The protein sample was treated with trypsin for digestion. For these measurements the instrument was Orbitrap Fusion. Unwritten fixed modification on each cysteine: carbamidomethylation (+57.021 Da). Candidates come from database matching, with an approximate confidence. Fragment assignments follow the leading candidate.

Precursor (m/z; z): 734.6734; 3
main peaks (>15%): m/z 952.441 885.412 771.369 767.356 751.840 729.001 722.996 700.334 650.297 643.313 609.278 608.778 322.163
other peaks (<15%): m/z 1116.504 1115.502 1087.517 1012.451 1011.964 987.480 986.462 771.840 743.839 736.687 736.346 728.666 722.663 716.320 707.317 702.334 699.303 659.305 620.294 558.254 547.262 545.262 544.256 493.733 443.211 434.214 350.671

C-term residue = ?
Arginine, i.e. R.

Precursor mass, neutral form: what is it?
A neutral mass of 2200.998 Da follows from (m/z − 1.00728) × 3.

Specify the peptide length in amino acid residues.
Residue count: 20.

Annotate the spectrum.
700.334  y8
643.313  y7
751.840  b12^2
771.369  y9
650.297  b10-18^2
729.001  prec-17^3
885.412  y10
952.441  b7
767.356  b5
609.278  b9^2 iso1
608.778  b9^2
322.163  y7^2
728.666  prec-18^3
558.254  b8^2
620.294  b4
350.671  y8^2
707.317  b11-18^2
716.320  b11^2
544.256  y12^2
1087.517  y12
986.462  y11
1116.504  b8 iso1
493.733  y11^2
771.840  b13-17^2
434.214  b3
1115.502  b8
443.211  y10^2
659.305  b10^2

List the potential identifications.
{"RYNWFGQYTTNAGPGGEAGR": "99%"}

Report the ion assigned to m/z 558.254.
m/z: 558.254 | Ion: b8^2 | Description: the first 8 residues (RYNWFGQY), charge 2+

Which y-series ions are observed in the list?
y7, y8, y9, y10, y11 and y12.